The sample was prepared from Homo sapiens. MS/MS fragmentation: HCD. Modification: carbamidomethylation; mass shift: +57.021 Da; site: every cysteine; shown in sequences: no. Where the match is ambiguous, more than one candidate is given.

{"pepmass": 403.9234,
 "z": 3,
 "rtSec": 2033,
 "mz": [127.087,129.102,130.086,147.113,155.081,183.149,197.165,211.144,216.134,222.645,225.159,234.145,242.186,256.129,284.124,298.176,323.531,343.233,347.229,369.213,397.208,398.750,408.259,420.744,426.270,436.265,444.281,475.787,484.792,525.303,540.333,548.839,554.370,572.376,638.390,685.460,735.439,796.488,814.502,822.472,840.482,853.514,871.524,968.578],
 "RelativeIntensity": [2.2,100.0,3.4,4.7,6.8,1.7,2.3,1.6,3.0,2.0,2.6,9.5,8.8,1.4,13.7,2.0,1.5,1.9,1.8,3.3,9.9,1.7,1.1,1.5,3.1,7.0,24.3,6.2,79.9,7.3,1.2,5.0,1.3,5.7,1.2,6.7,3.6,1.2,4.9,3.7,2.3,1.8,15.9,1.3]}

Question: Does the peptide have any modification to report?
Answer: No, nothing to report.

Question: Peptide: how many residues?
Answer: It contains 11 residues.

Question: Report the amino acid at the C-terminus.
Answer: K, lysine.

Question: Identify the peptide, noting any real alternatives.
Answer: LKPGELKPLSK
Match probability: 99%

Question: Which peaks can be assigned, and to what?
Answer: 127.087 = int(PG-CO), 129.102 = y1-H2O, 130.086 = y1-NH3, 147.113 = y1, 155.081 = int(PG), 183.149 = int(PL-CO), 211.144 = int(PL), 216.134 = y2-H2O, 222.645 = y4++, 225.159 = b2-NH3, 234.145 = y2, 242.186 = b2, 284.124 = int(PGE), 298.176 = int(PLS), 323.531 = y9+++, 343.233 = y6++, 347.229 = y3, 397.208 = int(PGEL), 398.750 = y7-H2O++, 426.270 = y4-H2O, 436.265 = y8++, 444.281 = y4, 475.787 = y9-H2O++, 484.792 = y9++, 525.303 = b5, 548.839 = y10++, 554.370 = y5-H2O, 572.376 = y5, 638.390 = b6, 685.460 = y6, 796.488 = y7-H2O, 814.502 = y7, 853.514 = y8-H2O, 871.524 = y8, 968.578 = y9